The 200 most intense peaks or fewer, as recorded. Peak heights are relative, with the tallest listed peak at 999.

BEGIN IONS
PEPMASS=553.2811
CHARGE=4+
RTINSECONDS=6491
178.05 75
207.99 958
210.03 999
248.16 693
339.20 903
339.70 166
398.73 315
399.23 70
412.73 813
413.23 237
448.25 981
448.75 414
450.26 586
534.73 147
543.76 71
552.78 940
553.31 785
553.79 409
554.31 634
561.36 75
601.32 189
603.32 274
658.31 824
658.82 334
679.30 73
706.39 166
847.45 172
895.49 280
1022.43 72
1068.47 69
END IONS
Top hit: GRVHINFAPPVTEYHEDTK
Certainty: 0.90
Formula: C99H148N28O30
Precursor error: +1.7 ppm
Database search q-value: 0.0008
Source protein: Phospholipid/glycerol acyltransferase domain-containing protein (PP_0756, Q88PU2)
Position in protein: 314-332
Organism: Pseudomonas putida
Neutral mass: 2209.095 Da
Peak assignments: 248.16 is y2 | 339.20 is b6++ | 339.70 is b6++ isotope | 412.73 is b7++ | 413.23 is b7++ isotope | 448.25 is b8++ | 448.75 is b8++ isotope | 450.26 is b4 | 658.31 is y11++ | 658.82 is y11++ isotope | 895.49 is b8 | 1022.43 is y8

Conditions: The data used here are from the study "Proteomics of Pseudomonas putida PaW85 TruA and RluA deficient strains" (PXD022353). Organism(s): Pseudomonas putida KT2440. Digestion was done with trypsin. MS/MS acquired on LTQ Orbitrap XL.